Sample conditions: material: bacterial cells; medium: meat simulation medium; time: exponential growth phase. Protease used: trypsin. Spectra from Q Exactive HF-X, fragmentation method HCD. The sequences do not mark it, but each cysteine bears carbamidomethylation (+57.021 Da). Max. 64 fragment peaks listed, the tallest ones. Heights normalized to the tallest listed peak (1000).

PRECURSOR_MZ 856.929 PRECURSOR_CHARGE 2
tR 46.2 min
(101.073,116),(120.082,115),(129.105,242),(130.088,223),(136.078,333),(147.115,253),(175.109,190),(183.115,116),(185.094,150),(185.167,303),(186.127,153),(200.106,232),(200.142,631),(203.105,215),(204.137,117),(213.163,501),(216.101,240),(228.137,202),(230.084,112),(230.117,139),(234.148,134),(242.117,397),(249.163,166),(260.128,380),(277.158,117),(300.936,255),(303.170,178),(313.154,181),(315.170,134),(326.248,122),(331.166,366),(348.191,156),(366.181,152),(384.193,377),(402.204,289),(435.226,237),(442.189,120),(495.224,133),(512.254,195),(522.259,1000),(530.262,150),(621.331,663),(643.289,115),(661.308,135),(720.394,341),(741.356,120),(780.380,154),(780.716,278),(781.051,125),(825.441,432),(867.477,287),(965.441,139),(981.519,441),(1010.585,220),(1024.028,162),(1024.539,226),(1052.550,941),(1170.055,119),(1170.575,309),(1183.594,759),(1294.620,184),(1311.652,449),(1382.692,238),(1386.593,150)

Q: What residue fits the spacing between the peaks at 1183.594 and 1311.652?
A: Delta = 128.058; match: glutamine (Q) (residue mass 128.059).

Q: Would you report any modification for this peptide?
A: Modifications to report: none.

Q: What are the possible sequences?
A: {"TTGAAQMANFVVSSNSK": "confident, 99%"}

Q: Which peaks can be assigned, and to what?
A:
y5 522.259
y10 1052.550
y11 1183.594
y6 621.331
y12 1311.652
y9 981.519
b3-18 242.117
b3 260.128
b5-18 384.193
b4 331.166
y7 720.394
b5 402.204
y8 867.477
y1 147.115
y1-18 129.105
y13 1382.692
y4 435.226
internal AQ 200.106
y1-17 130.088
b2 203.105
b6-18 512.254
a2 175.109
y12-17 1294.620
b4-18 313.154
a4 303.170
y3 348.191
b6 530.262
b2-18 185.094
internal TGA 230.117
b7 661.308
y2 234.148
imm(Q) 101.073
b7-18 643.289
imm(F) 120.082

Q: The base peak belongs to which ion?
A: Assignment for m/z 522.259: y5, i.e. the last 5 residues (SSNSK), charge 1+.

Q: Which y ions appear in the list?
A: y1, y2, y3, y4, y5, y6, y7, y8, y9, y10, y11, y12 and y13.